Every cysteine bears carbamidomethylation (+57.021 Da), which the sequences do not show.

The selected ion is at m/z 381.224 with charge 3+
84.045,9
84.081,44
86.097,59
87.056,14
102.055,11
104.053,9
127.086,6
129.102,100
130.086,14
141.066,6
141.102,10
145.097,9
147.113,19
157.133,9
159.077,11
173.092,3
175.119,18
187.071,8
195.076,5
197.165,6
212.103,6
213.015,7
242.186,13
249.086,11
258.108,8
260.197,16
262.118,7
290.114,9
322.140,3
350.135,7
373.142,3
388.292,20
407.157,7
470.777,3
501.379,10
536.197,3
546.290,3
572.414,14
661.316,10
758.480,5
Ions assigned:
147.113: y1
260.197: y2
388.292: y3
501.379: y4
572.414: y5
758.480: y7
212.103: b2
129.102: y1-H2O
130.086: y1-NH3
242.186: y2-H2O
195.076: b2-NH3
87.056: a1
258.108: internal GEA
84.045: immonium E-H2O
84.081: immonium K-NH3
86.097: immonium L/I
102.055: immonium E
Top hit: NPATGEAIKIK
Reliability: high, 99%
Modifications: none
Elemental formula: C50H88N14O16
Cleavages seen: 7 of 10
Neutral mass: 1140.650 Da

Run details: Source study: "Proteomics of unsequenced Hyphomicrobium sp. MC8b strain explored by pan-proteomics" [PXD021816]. Species of origin: Hyphomicrobium sp. MC8b. Recorded for this sample: strain: MC8b; material: cells; medium: mineral minimal medium; time: exponential phase; genome: PRJEB40967. Enzyme used for proteolysis: trypsin. The instrument used was Q Exactive HF.